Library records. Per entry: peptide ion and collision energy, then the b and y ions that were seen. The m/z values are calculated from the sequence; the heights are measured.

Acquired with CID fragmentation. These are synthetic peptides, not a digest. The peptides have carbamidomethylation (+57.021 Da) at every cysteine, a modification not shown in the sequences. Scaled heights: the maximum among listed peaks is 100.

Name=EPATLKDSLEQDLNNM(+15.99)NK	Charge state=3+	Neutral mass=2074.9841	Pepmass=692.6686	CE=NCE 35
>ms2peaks
261.156:8.00% = y(2)+
318.642:2.00% = y(5)++
375.184:6.00% = y(6)++
408.191:14.00% = y(3)+
432.698:8.00% = y(7)++
496.727:37.99% = y(8)++
522.234:34.01% = y(4)+
542.780:8.00% = b(10)++
561.248:18.01% = y(9)++
606.809:6.00% = b(11)++
617.790:6.00% = y(10)++
636.277:100.00% = y(5)+
640.366:2.00% = b(6)+
661.306:4.00% = y(11)++
664.322:14.00% = b(12)++
718.820:2.00% = y(12)++
720.864:4.00% = b(13)++
749.361:39.99% = y(6)+
755.393:2.00% = b(7)+
782.867:26.00% = y(13)++
839.409:16.00% = y(14)++
864.388:58.01% = y(7)+
889.933:12.00% = y(15)++
908.425:4.00% = b(16)++
925.452:4.00% = y(16)++
965.447:4.00% = b(17)++
973.978:4.00% = y(17)++
992.447:30.00% = y(8)+
1121.489:4.00% = y(9)+

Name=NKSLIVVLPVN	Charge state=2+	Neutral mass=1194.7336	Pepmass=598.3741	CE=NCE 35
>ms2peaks
232.129:2.00% = y(2)+
243.145:2.00% = b(2)+
329.182:54.98% = y(3)+
330.177:8.00% = b(3)+
377.745:2.00% = b(7)++
434.287:3.00% = b(8)++
442.266:81.98% = y(4)+
443.261:21.00% = b(4)+
482.813:7.00% = b(9)++
532.347:22.00% = b(10)++
541.334:29.00% = y(5)+
556.345:41.99% = b(5)+
640.403:32.01% = y(6)+
655.414:35.01% = b(6)+
753.487:7.00% = y(7)+
754.482:89.99% = b(7)+
866.571:2.00% = y(8)+
867.566:100.00% = b(8)+
953.603:5.00% = y(9)+
964.619:1.00% = b(9)+
1063.687:9.00% = b(10)+

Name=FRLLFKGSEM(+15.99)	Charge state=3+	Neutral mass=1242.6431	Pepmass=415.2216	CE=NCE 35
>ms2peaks
166.053:10.00% = y(1)+
265.676:3.00% = b(4)++
304.177:2.00% = b(2)+
339.210:4.00% = b(5)++
357.660:3.00% = y(6)++
382.128:4.00% = y(3)+
403.258:100.00% = b(6)++
431.769:1.00% = b(7)++
439.149:2.00% = y(4)+
475.285:5.00% = b(8)++
530.345:12.00% = b(4)+
539.806:54.00% = b(9)++
548.795:6.00% = y(9)++
567.244:4.00% = y(5)+
677.413:6.00% = b(5)+
714.313:4.00% = y(6)+

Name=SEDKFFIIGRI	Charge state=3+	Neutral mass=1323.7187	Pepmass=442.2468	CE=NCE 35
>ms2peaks
132.102:1.00% = y(1)+
217.082:8.00% = b(2)+
229.658:20.00% = y(4)++
230.606:2.00% = b(4)++
286.200:15.00% = y(5)++
288.203:2.00% = y(2)+
332.109:2.00% = b(3)+
345.224:71.00% = y(3)+
359.734:5.00% = y(6)++
377.674:13.00% = b(6)++
433.268:23.00% = y(7)++
434.216:26.00% = b(7)++
458.309:100.00% = y(4)+
460.204:6.00% = b(4)+
490.758:15.00% = b(8)++
497.316:3.00% = y(8)++
554.829:36.01% = y(9)++
571.393:15.00% = y(5)+
597.319:7.00% = b(10)++
607.272:4.00% = b(5)+
619.351:2.00% = y(10)++
754.341:36.01% = b(6)+
867.425:29.00% = b(7)+

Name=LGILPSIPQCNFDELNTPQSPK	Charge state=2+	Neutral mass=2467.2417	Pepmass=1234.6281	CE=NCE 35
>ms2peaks
397.281:1.00% = b(4)+
556.309:9.00% = y(5)+
581.366:5.00% = b(6)+
657.357:3.00% = y(6)+
694.450:15.00% = b(7)+
695.336:4.00% = y(12)++
771.400:4.00% = y(7)+
884.484:3.00% = y(8)+
887.907:29.00% = y(15)++
944.449:5.00% = y(16)++
1013.526:7.00% = y(9)+
1036.491:98.00% = y(18)++
1093.033:9.00% = y(19)++
1128.553:4.00% = y(10)+
1149.575:1.00% = y(20)++
1193.635:1.00% = b(11)+
1275.622:2.00% = y(11)+
1389.664:3.00% = y(12)+
1455.730:3.00% = b(13)+
1549.695:3.00% = y(13)+
1584.773:1.00% = b(14)+
1774.807:100.00% = y(15)+
1811.900:2.00% = b(16)+
1887.891:3.00% = y(16)+
1912.947:4.00% = b(17)+
1974.923:1.00% = y(17)+

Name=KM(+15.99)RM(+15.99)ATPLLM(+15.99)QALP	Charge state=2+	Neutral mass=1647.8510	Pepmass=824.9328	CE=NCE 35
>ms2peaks
675.341:1.00% = b(11)++
710.859:14.00% = b(12)++
751.359:2.00% = b(6)+
760.885:10.00% = y(13)++
767.401:100.00% = b(13)++
898.507:2.00% = y(8)+
961.496:1.00% = b(8)+
1074.580:2.00% = b(9)+